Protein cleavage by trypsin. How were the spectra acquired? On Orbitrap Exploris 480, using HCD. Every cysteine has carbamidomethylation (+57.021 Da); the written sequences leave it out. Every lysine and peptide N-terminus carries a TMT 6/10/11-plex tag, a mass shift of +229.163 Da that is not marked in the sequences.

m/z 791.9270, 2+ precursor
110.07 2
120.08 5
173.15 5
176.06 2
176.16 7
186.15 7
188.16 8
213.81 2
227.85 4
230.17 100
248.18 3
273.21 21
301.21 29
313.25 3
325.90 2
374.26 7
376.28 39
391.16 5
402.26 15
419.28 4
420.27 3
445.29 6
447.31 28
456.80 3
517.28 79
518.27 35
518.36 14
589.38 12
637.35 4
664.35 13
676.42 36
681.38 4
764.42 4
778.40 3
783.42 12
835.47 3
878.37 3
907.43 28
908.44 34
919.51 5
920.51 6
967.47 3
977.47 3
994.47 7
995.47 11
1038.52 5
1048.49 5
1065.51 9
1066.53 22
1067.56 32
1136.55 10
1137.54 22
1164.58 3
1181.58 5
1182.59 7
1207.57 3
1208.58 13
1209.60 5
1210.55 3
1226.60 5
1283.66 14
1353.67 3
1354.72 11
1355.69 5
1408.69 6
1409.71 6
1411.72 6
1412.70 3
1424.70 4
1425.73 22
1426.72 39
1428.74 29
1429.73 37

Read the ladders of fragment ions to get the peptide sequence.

Precursor neutral mass is 1581.839 Da (m/z 791.9270, charge state 2+).

From a start of water plus a proton (19.018), the y ions read from the C-terminal end:
y1 376.28: +357.26 = K(+229.16)
y2 447.31: +71.03 = A
y3 518.36: +71.05 = A
y4 589.38: +71.02 = A
y5 676.42: +87.04 = S
y7 919.51: +243.09 = a gap that could be D + Q, or E + N, or G + W
The gap from the last y ion to the whole peptide (MH+) is 663.34, which corresponds to a gap (residues unknown)

The b-ion series, read from the N-terminus, with a start of 1.007 (one proton):
b1 301.21: +300.20 = A with the terminal +229.16
b2 402.26: +101.05 = T
b3 517.28: +115.02 = D
b4 664.35: +147.07 = F
b6 907.43: +243.08 = a gap that could be D + Q, or E + N
b7 994.47: +87.04 = S
b8 1065.51: +71.04 = A
b9 1136.55: +71.04 = A
Mass difference, last b ion to MH+ minus H2O: 428.29 = a gap that could be A + K(+229.16)

Putting the steps together: ATDF{243.08}SAAAK. This is not a full sequence.

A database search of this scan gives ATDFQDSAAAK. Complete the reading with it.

The gap of 243.08 is QD, calculated 243.086.
Calculated mass 1581.840 Da; observed 1581.839 Da.

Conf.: near certain, 99%
Fragment assignments:
120.08 imm(F)
230.17 tag ion
273.21 a1
301.21 b1
374.26 a2
376.28 y1
391.16 DFQ internal
402.26 b2
447.31 y2
517.28 b3
518.36 y3
589.38 y4
664.35 b4
676.42 y5
783.42 p-NH3++
907.43 b6
919.51 y7
994.47 b7
1048.49 b8-NH3
1065.51 b8
1136.55 b9
1164.58 y9-NH3
1181.58 y9
1182.59 y9 M+1
1207.57 b10